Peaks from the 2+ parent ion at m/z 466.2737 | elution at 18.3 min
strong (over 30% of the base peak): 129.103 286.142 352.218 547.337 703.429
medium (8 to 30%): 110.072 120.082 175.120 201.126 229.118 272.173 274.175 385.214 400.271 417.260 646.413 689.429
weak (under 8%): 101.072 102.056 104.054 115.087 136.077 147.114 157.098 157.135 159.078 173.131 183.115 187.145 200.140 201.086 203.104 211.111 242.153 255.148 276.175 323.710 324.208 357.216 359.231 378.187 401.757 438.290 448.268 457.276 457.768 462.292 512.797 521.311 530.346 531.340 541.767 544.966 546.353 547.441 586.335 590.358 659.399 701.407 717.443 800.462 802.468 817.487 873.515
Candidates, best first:
  DLGFVRPK (80%)
  DLGVFRPK (5%)
Observed mass: 930.533 Da
Matched peaks (first sequence):
147.114: y(1)
400.271: y(3)
646.413: y(5)
323.710: y(5) 2+
703.429: y(6)
352.218: y(6) 2+
229.118: b(2)
286.142: b(3)
129.103: y(1)-H2O
211.111: b(2)-H2O
201.126: a(2)
457.276: parent-H2O 2+
457.768: parent-NH3 2+
120.082: immonium F

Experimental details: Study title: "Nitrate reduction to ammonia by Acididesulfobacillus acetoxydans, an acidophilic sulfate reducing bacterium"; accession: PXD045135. Material from Acididesulfobacillus acetoxydans was analysed. Sample details: strain: DSM 29876; material: cells; medium: anoxic basal medium with glycerol and yeast extract; time: mid-exponential phase; treatment: sulfate as electron acceptor (20 mM sulfate). Proteolysis was carried out with trypsin. Measured on Orbitrap Exploris 480 (HCD).